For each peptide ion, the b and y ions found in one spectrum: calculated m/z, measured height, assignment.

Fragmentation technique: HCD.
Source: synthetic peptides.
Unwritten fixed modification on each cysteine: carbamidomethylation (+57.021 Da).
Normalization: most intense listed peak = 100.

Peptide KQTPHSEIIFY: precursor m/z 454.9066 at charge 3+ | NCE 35
1034.5629 6 <b9>
921.4789 18 <b8>
808.3948 16 <b7>
679.3522 2 <b6>
592.3202 5 <b5>
517.7851 6 <b9++>
461.2431 47 <b8++>
404.7010 95 <b7++>
358.2085 6 <b3>
340.1797 11 <b6++>
329.1496 17 <y2>
296.6637 8 <b5++>
257.1608 1 <b2>
228.1343 2 <b4++>
182.0812 100 <y1>

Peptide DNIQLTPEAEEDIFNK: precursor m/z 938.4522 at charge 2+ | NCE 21
1533.7432 5 <y13>
1468.6802 3 <b13>
1405.6846 16 <y12>
1292.6005 46 <y11>
1240.5692 1 <b11>
1191.5529 100 <y10>
1111.5266 1 <b10>
1094.5000 2 <y9>
982.4840 2 <b9>
965.4575 5 <y8>
911.4469 1 <b8>
894.4203 3 <y7>
880.9387 1 <y15++>
823.9172 8 <y14++>
782.4043 1 <b7>
767.3752 14 <y13++>
765.3777 3 <y6>
685.3515 51 <b6>
636.3351 2 <y5>
596.2800 1 <y10++>
584.3038 33 <b5>
521.3082 2 <y4>
471.2198 20 <b4>
408.2242 11 <y3>
343.1612 14 <b3>
261.1557 4 <y2>
230.0771 13 <b2>
147.1128 2 <y1>

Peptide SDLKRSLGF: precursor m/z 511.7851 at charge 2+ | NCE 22
820.5040 4 <y7>
800.4625 5 <b7>
707.4199 8 <y6>
687.3784 2 <b6>
579.3250 7 <y5>
468.2691 4 <y8++>
410.7556 100 <y7++>
400.7349 14 <b7++>
354.2136 2 <y6++>
316.1503 2 <b3>
223.1077 5 <y2>
203.0663 5 <b2>
166.0863 18 <y1>

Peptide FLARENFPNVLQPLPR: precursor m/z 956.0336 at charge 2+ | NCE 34
1639.8955 12 <b14>
1526.8114 2 <b13>
1429.7587 38 <b12>
1423.7692 30 <y12>
1301.7001 23 <b11>
1294.7267 29 <y11>
1188.6160 18 <b10>
1180.6837 25 <y10>
1089.5476 18 <b9>
1033.6152 100 <y9>
975.5047 2 <b8>
936.5625 8 <y8>
882.4994 4 <y15++>
878.4519 30 <b7>
825.9573 10 <y14++>
822.5196 8 <y7>
790.4388 9 <y13++>
763.9094 2 <b13++>
731.3835 12 <b6>
723.4512 17 <y6>
715.3830 4 <b12++>
651.3537 6 <b11++>
617.3406 7 <b5>
610.3671 13 <y5>
594.8116 22 <b10++>
545.2775 21 <b9++>
517.3113 3 <y9++>
488.2980 16 <b4>
482.3085 48 <y4>
385.2558 3 <y3>
332.1969 5 <b3>
272.1717 33 <y2>
261.1598 27 <b2>
175.1190 16 <y1>

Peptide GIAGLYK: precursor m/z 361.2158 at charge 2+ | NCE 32
551.3188 100 <y5>
480.2816 32 <y4>
423.2602 11 <y3>
310.1761 90 <y2>
299.1714 1 <b4>
242.1499 61 <b3>
171.1128 42 <b2>
147.1128 41 <y1>